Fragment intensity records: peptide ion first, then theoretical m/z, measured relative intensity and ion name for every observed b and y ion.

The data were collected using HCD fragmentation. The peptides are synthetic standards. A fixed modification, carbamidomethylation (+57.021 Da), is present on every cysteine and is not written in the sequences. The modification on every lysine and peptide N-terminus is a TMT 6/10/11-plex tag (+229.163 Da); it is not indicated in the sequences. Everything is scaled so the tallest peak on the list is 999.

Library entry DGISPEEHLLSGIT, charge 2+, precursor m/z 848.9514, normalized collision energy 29
345.197 30 b1
490.287 10 y5
515.303 40 b3
547.769 999 b8^2+
602.335 80 b4
604.311 659 b9^2+
660.854 330 b10^2+
704.370 130 b11^2+
732.880 250 b12^2+
740.430 20 y7
789.422 150 b13^2+
828.430 70 b6
957.473 190 b7
1094.532 50 b8
1207.616 20 b9

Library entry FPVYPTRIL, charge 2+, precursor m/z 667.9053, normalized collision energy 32
132.102 20 y1
245.186 40 y2
377.239 999 b1
474.291 30 b2
479.790 40 y8^2+
545.816 420 b7^2+
573.360 120 b3
599.388 120 y5
602.358 220 b8^2+
736.423 290 b4
762.451 70 y6
861.519 30 y7
934.524 20 b6
958.572 839 y8

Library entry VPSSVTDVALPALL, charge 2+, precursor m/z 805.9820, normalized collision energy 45
132.102 30 y1
245.186 180 y2
329.239 739 b1
413.276 70 y4
426.291 30 b2
513.323 110 b3
600.355 579 b4
699.424 210 b5
800.472 80 b6
915.498 999 b7
1014.567 130 b8
1085.604 120 b9
1198.688 20 b10

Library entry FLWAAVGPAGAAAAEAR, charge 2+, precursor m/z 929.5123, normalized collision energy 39
175.119 260 y1
246.156 450 y2
375.199 30 y3
377.239 999 b1
446.236 50 y4
490.323 839 b2
517.273 40 y5
588.310 40 y6
659.347 20 y7
676.402 380 b3
716.369 60 y8
747.439 410 b4
787.406 20 y9
818.476 400 b5
884.458 160 y10
917.545 180 b6
941.480 380 y11
974.566 110 b7
1040.548 170 y12
1111.585 210 y13
1182.623 230 y14
1368.702 210 y15
1481.786 90 y16

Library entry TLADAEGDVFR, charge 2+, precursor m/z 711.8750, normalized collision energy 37
175.119 589 y1
322.187 110 y2
331.218 420 b1
421.256 999 y3
444.302 260 b2
515.339 190 b3
536.283 30 y4
593.304 340 y5
630.366 749 b4
701.403 270 b5
722.347 50 y6
793.384 789 y7
830.446 160 b6
887.467 60 b7
908.411 130 y8
979.448 190 y9
1002.494 729 b8
1092.532 190 y10
1101.562 100 b9
1248.631 80 b10

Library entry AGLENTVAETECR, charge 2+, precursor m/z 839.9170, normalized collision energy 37
175.119 674 y1
301.207 475 b1
335.150 999 y2
358.229 425 b2
464.192 100 y3
471.313 375 b3
565.240 524 y4
600.355 450 b4
694.282 100 y5
714.398 425 b5
765.320 200 y6
815.446 624 b6
864.388 125 y7
914.514 400 b7
965.436 125 y8
985.552 275 b8
1079.479 400 y9
1114.594 225 b9
1208.521 225 y10
1215.642 75 b10
1321.605 125 y11
1344.684 150 b11
1378.627 375 y12
1504.715 225 b12

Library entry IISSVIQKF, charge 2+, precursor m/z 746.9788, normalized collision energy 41
343.254 999 b1
456.338 460 b2
523.344 430 y2
543.370 360 b3
630.402 699 b4
651.403 440 y3
664.439 70 b8^2+
729.471 699 b5
764.487 420 y4
842.555 420 b6
863.555 120 y5
950.587 170 y6
970.613 210 b7
1037.619 350 y7
1150.703 320 y8

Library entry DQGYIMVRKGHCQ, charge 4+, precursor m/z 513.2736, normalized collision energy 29
147.076 125 y1
307.107 125 y2
345.197 333 b1
415.557 52 y8^3+
453.251 104 y9^3+
473.256 104 b2
507.606 42 y10^3+
507.777 62 y6^2+
517.302 10 b9^3+
526.613 21 y11^3+
530.277 718 b3
536.310 73 b10^3+
557.311 250 y7^2+
581.996 489 b11^3+
622.831 999 y8^2+
635.339 146 b12^3+
679.373 708 y9^2+
693.341 427 b4
760.905 94 y10^2+
789.416 52 y11^2+
803.961 10 b10^2+
806.425 62 b5